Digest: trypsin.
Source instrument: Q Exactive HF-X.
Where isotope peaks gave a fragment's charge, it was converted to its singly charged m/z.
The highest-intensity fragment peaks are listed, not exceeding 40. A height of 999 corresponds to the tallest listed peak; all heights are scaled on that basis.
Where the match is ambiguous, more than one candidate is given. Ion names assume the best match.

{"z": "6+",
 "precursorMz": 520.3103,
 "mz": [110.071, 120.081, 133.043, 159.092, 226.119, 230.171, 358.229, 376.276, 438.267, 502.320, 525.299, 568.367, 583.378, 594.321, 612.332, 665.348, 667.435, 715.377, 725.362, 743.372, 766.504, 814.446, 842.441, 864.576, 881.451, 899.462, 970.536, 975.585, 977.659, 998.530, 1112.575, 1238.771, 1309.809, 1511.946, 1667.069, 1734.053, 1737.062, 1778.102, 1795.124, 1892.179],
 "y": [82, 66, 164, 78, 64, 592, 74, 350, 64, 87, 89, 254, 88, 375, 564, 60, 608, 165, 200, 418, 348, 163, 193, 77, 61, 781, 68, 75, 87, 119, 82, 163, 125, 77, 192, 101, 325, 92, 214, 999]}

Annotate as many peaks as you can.
y(1) (376.276), y(3) (864.576), y(4) (977.659), y(7) (1238.771), y(8) (1309.809), y(9) (1667.069), y(10) (1795.124), y(11) (1892.179), b(2) (438.267), b(3) (525.299), b(4) (612.332), b(5) (743.372), b(6) (842.441), b(7) (899.462), b(8) (998.530), b(9) (1112.575), y(10)-17 (1778.102), b(4)-18 (594.321), b(5)-18 (725.362), b(7)-18 (881.451), a(5) (715.377), a(6) (814.446), a(8) (970.536), internal-PQ (226.119), internal-PQK(+229.16) (583.378), H immonium (110.071), F immonium (120.081), intact tag (230.171)

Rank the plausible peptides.
(+229.16)-AHSSMVGVNLPQK(+229.16)AGGFLMK(+229.16)K(+229.16)
Estimated probability: 0.99
Alternative assignments: n/a

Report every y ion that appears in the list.
y1, y3, y4, y7, y8, y9, y10 and y11.

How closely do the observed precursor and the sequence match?
Against the calculated m/z of 520.3102, the error is +0.2 ppm.